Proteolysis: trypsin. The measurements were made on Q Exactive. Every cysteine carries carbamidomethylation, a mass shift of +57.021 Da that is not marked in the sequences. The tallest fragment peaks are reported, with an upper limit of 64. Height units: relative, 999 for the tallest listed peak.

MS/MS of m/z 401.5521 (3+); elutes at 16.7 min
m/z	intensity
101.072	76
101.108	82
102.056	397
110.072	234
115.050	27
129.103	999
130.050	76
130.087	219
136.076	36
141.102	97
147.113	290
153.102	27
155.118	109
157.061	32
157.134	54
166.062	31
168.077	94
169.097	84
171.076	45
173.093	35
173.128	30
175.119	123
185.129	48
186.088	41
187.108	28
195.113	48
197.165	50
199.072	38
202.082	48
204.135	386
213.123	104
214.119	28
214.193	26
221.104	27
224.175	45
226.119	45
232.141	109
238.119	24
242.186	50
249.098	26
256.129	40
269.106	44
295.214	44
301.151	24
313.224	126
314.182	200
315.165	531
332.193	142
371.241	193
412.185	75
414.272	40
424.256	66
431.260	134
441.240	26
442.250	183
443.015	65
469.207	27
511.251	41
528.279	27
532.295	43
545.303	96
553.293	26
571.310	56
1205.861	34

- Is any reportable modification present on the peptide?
  No, none.

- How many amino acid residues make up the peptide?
  11 amino acid residues.

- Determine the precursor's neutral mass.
  1201.634 Da, from (m/z − 1.00728) × 3.

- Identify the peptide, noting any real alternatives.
  1) KLAEESNVQGK 99%

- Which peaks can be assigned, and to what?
  147.113 = y1, 204.135 = y2, 332.193 = y3, 431.260 = y4, 545.303 = y5, 242.186 = b2, 313.224 = b3, 571.310 = b5, 129.103 = y1-H2O, 130.087 = y1-NH3, 187.108 = y2-NH3, 314.182 = y3-H2O, 315.165 = y3-NH3, 528.279 = y5-NH3, 224.175 = b2-H2O, 295.214 = b3-H2O, 424.256 = b4-H2O, 213.123 = b4-NH3^2+, 553.293 = b5-H2O, 101.108 = a1, 214.193 = a2, 301.151 = internal SNV, 101.072 = imm Q, 102.056 = imm E

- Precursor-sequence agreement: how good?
  Using the theoretical m/z of 401.5507, one obtains an error of +3.5 ppm.

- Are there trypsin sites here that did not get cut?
  Yes: after K1 (1 in all).

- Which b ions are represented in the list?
  b2, b3 and b5.